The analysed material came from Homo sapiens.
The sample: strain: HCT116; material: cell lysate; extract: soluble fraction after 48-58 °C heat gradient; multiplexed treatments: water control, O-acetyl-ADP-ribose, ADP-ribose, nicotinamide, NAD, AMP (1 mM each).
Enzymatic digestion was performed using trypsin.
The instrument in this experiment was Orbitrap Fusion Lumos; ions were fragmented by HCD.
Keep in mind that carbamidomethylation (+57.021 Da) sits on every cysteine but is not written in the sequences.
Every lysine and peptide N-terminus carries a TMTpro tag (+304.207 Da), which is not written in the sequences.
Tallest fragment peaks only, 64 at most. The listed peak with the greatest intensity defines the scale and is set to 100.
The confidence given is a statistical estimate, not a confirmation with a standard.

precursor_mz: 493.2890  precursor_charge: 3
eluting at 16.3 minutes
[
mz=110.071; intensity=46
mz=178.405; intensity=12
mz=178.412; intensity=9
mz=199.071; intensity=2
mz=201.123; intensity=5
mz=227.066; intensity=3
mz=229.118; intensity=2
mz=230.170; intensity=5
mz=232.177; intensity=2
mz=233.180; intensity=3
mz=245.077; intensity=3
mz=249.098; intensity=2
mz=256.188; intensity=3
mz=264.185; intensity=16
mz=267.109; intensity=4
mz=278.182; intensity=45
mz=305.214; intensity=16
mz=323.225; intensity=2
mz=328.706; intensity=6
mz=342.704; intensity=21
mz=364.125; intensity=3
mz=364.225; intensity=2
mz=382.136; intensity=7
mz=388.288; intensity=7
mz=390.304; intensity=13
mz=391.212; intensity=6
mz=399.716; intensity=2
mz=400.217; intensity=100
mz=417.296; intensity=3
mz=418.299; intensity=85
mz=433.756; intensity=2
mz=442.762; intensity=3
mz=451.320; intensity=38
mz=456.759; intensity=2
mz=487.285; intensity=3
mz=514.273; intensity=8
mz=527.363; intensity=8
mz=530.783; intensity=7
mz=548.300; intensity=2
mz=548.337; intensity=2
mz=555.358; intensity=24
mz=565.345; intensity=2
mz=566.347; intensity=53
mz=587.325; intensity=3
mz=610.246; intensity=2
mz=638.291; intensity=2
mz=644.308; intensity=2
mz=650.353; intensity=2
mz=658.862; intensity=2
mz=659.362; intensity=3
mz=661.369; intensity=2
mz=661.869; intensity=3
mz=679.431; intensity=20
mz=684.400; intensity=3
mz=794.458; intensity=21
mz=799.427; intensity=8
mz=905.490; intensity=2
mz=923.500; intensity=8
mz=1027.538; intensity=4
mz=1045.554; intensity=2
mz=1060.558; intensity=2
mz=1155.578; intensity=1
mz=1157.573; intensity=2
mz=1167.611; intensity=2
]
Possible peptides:
* IHEDLDK [0.55]
* LHEDLDK [0.40]
Leucine and isoleucine cannot be told apart here.
Precursor neutral mass: 1476.845 Da
Annotated peaks for the leading candidate: 451.320 [y1], 566.347 [y2], 679.431 [y3], 794.458 [y4], 923.500 [y5], 1060.558 [y6], 530.783 [y6++], 418.299 [b1], 555.358 [b2], 278.182 [b2++], 684.400 [b3], 342.704 [b3++], 799.427 [b4], 400.217 [b4++], 456.759 [b5++], 1027.538 [b6], 514.273 [b6++], 548.337 [y2-H2O], 905.490 [y5-H2O], 391.212 [b4-H2O++], 390.304 [a1], 527.363 [a2], 487.285 [prec-H2O+++], 201.123 [internal-DL-CO], 227.066 [internal-ED-H2O], 229.118 [internal-DL], 245.077 [internal-ED], 249.098 [internal-HE-H2O], 267.109 [internal-HE], 364.125 [internal-HED-H2O], 382.136 [internal-HED], 110.071 [imm H], 305.214 [tag ion]